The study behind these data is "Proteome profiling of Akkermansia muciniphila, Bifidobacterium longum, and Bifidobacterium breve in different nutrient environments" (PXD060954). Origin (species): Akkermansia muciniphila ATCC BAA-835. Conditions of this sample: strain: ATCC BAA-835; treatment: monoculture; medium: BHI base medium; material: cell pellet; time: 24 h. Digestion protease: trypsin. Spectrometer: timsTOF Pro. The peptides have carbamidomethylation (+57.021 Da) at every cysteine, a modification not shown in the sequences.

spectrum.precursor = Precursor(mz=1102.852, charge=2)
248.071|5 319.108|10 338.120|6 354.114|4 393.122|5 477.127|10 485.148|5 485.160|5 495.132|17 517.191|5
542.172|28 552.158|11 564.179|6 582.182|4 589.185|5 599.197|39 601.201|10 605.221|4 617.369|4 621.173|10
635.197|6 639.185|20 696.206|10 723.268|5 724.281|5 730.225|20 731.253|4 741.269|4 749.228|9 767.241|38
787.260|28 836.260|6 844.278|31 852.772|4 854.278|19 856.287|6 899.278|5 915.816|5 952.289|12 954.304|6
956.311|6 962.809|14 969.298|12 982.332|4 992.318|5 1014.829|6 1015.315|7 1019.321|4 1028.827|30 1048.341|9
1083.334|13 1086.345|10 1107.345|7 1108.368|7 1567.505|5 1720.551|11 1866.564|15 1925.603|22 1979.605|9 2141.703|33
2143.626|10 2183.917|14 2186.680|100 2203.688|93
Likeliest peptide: SCSCGSGASDMGGM(ox)GGMGGM(ox)GMM (0.60); else SCSCGSGASDM(ox)GGMGGMGGM(ox)GMM (0.15); else SCSCGSGASDMGGM(ox)GGMGGMGM(ox)M (0.10); else SCSCGSGASDMGGM(ox)GGMGGMGMM(ox) (0.05)
The peaks do not settle the modification site.
From protein: Chaperonin GroEL (groEL, B2UKV8) | Residues: 528-550 | Organism: Akkermansia muciniphila
Annotation, taking the likeliest candidate: y6 599.197; b8 767.241; y9 844.278; y8 787.260; y5 542.172; b6 639.185; y7 730.225; b9 854.278; b4 495.132; b10 969.298; b19 1720.551; b5 552.158; b6-H2O 621.173; b4-H2O 477.127; b7 696.206; internal GGM(ox)G 319.108; b8-H2O 749.228; y11 1048.341; y3 338.120; b9-H2O 836.260; y4 485.160; internal MGGM(ox) 393.122; b2 248.071